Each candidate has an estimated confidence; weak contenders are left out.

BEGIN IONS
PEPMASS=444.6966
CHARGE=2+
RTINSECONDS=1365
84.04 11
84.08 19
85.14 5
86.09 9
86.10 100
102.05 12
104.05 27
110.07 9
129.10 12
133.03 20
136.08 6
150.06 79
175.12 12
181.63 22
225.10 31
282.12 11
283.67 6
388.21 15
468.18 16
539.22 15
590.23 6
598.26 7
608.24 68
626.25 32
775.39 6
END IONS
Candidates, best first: {"SHGGEASIM": "99%"}
Molecular formula: C35H57N11O14S; Calculated mass: 887.3807 Da; Error: -2.3 ppm; Backbone bonds with an ion: 6 of 8; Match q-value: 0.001; Source protein: Mannose-1-phosphate guanylyltransferase 1 (CYT1, O22287); Species: Arabidopsis thaliana; Observed mass: 887.379 Da; Cleavage: one end was not made by the enzyme
What each peak is:
| m/z | ion |
|---|---|
| 84.04 | immonium E-H2O |
| 86.10 | immonium L/I |
| 102.05 | immonium E |
| 104.05 | immonium M |
| 110.07 | immonium H |
| 150.06 | y1 |
| 225.10 | b2 |
| 282.12 | b3 |
| 468.18 | b5 |
| 539.22 | b6 |
| 598.26 | a7 |
| 608.24 | b7-H2O |
| 626.25 | b7 |

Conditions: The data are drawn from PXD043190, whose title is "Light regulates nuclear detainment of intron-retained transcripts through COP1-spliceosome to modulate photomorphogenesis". Source organism: Arabidopsis thaliana. Conditions of this sample: genotype: DCS2 overexpression (YFP tag); treatment: immunoprecipitation bait DCS2 (YFP tag). The protease used was trypsin. Instrument: Orbitrap Fusion, HCD.